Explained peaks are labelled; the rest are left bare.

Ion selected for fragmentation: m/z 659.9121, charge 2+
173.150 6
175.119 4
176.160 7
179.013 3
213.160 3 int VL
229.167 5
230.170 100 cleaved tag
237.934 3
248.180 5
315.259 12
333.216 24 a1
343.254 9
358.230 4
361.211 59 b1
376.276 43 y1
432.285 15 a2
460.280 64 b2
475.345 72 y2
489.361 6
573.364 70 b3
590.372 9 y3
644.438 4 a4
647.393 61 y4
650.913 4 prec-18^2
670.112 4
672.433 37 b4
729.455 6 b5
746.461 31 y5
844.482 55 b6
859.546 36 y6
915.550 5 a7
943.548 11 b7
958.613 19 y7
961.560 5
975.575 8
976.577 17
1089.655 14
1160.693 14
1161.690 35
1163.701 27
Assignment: (tmt)-MVLVGDVK(tmt)
P(correct): 99%
Alternatives: none
Mods: a TMT 6/10/11-plex tag on the N-terminus and a TMT 6/10/11-plex tag on K8 | Chemical formula: C54[13C]8H109N11[15N]2O15S | Precursor mass error: +0.0 ppm | Cleavages seen: 7 of 7 | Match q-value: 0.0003 | Order not shown by the fragments: none

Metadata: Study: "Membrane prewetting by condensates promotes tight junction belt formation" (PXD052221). Source organism: Canis lupus familiaris. Recorded for this sample: strain: MDCK-II. Enzymatic digestion was performed using trypsin. MS used: Orbitrap Fusion Lumos.